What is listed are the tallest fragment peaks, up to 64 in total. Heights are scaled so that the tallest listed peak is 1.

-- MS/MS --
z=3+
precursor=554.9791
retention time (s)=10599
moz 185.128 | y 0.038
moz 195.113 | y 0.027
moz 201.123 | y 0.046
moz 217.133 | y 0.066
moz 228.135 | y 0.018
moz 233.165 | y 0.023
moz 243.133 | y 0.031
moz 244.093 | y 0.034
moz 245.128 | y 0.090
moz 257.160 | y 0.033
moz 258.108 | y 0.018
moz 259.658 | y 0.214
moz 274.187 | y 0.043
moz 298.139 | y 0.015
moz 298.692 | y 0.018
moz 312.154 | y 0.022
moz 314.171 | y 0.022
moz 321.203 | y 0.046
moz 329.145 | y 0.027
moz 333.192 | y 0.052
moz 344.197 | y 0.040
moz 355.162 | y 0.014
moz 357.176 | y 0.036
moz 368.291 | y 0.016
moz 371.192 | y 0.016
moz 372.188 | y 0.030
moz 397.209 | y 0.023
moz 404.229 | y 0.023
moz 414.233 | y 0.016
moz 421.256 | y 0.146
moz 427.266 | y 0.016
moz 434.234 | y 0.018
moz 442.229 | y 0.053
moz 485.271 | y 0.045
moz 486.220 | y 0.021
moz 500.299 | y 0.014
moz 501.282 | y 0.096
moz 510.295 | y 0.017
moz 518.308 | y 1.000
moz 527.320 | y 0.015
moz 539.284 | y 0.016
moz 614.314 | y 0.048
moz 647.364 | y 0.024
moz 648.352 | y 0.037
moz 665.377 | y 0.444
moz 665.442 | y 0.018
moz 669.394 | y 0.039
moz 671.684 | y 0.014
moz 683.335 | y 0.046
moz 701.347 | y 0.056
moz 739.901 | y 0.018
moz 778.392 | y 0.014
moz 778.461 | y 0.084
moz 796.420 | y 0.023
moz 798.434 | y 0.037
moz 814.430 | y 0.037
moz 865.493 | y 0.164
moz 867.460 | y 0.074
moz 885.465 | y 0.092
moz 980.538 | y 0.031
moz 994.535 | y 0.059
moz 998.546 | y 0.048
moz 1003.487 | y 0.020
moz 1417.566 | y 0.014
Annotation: b2 = 185.13 | internal SL = 201.12 | internal FP-CO = 217.13 | internal EL = 243.13 | internal NE = 244.09 | internal FP = 245.13 | y2-NH3 = 257.16 | y4 2+ = 259.66 | y2 = 274.19 | y5 2+ = 333.19 | internal PFV = 344.20 | internal NEL = 357.18 | internal KNE = 372.19 | y3-NH3 = 404.23 | y3 = 421.26 | b4 = 427.27 | b8-H2O 2+ = 434.23 | internal IKNE = 485.27 | internal NELE = 486.22 | y4-H2O = 500.30 | y4-NH3 = 501.28 | y4 = 518.31 | b5-NH3 = 539.28 | y5-NH3 = 648.35 | y5 = 665.38 | b6 = 669.39 | y12 2+ = 739.90 | y6 = 778.46 | b7 = 798.43 | y7 = 865.49 | b8-H2O = 867.46 | b8 = 885.47 | b9-H2O = 980.54 | y8 = 994.54 | b9 = 998.55
Suggested sequence: AIKNELESLFPFVR
Conf.: 99%
Chemical formula: C78H123N19O21; Calculated monoisotopic mass: 1661.9141 Da; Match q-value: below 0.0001; From protein: Exodeoxyribonuclease 7 large subunit (xseA, Q8KBF9); Observed mass: 1661.915 Da; Residues whose order the peaks leave open: A1-I2, K3-N4, E5-L6, V13-R14

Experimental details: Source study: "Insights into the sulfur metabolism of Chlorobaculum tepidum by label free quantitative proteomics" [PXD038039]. Biological source: Chlorobaculum tepidum TLS. Conditions of this sample: material: whole cell lysate; time: 40 hours post incubation. Proteins were proteolysed with trypsin. Fragmentation was done with HCD.